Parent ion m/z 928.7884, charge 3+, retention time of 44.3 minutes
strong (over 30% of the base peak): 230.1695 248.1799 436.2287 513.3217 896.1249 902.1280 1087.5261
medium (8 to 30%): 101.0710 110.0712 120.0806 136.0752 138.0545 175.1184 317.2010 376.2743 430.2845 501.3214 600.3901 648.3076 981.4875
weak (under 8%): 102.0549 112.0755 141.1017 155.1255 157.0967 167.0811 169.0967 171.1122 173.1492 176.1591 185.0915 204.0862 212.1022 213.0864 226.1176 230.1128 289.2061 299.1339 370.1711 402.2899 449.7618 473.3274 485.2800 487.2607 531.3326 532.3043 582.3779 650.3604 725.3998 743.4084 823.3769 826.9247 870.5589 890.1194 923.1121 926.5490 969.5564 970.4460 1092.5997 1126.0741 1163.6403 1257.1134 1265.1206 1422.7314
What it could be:
  [+229.1629]-SLT[+79.9663]PDFYTQMQASK[+229.1629]PDFNR (99%)
Intensity explained: 62%
Bonds covered: 11 of 18
Protein's organism: Danio rerio
Precursor neutral mass: 2783.343 Da
Residues the ladder does not order: P4-D5, Y7-Q9, M10-Q11, S13-K14, P15-D16, F17-N18
Peak identities: 513.3217 = b(3)-H3PO4; 896.1249 = p-H3PO4+++; 230.1695 = tag ion; 436.2287 = y(3); 1087.5261 = y(16)++; 120.0806 = imm(F); 136.0752 = imm(Y); 648.3076 = y(5); 175.1184 = y(1); 317.2010 = b(1); 981.4875 = y(14)++; 430.2845 = b(2); 101.0710 = imm(Q); 213.0864 = internal PD; 725.3998 = b(5)-H3PO4; 185.0915 = internal PD-CO; 923.1121 = p-NH3+++; 1163.6403 = y(8); 402.2899 = a(2); 823.3769 = b(5); 230.1128 = internal TQ; 1092.5997 = y(7); 1422.7314 = y(10); 1126.0741 = b(16)-H3PO4++; 212.1022 = internal TQ-H2O; 289.2061 = a(1); 970.4460 = b(6)

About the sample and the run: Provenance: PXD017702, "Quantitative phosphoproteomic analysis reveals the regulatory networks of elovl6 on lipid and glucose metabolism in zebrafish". Sampled organism(s): Danio rerio. Recorded for this sample: material: liver; extract: IMAC phosphopeptide enrichment; tmt mix: wild type and elovl6 knockout livers. Enzyme: trypsin. Run on Q Exactive Plus, fragmented with HCD.